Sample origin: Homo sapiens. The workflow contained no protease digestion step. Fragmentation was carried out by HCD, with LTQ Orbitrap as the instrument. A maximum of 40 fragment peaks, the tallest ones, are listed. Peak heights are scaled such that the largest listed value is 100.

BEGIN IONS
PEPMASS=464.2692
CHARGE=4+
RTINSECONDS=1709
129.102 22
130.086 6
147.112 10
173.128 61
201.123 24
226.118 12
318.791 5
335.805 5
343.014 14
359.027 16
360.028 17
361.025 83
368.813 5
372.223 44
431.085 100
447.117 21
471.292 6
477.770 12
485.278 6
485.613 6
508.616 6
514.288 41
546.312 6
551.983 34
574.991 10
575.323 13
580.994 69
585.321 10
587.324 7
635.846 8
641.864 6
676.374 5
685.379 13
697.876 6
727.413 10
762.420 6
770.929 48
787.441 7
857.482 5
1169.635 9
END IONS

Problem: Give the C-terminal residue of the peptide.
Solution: K (lysine).

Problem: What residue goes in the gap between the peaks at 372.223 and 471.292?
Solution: A residue mass of 99.068, that of valine (V), matches the observed gap of 99.069.

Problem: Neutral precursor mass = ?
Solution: 1853.048 Da, calculated as (m/z − 1.00728) × 4.

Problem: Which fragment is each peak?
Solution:
147.112  y1+
372.223  y3+
471.292  y4+
857.482  y9+
477.770  y10++
727.413  y15++
485.278  y15+++
770.929  y16++
514.288  y16+++
551.983  y17+++
580.994  y18+++
201.123  b2+
129.102  y1-H2O+
130.086  y1-NH3+
762.420  y16-NH3++
173.128  a2+
226.118  internal PQ
485.613  y15+++ iso1

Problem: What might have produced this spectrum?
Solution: LSISGKRSAPGGGSKVPQK (confidence 99%)

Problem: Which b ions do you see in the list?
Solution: b2.

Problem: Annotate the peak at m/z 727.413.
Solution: Ion: y15++. m/z: 727.413. Corresponds to the last 15 residues (GKRSAPGGGSKVPQK), charge 2+.

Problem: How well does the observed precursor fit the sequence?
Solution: The calculated value is m/z 464.2693, and the resulting error is -0.3 ppm.

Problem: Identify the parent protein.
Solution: Nucleophosmin (NPM1, P06748), residues 136 to 154.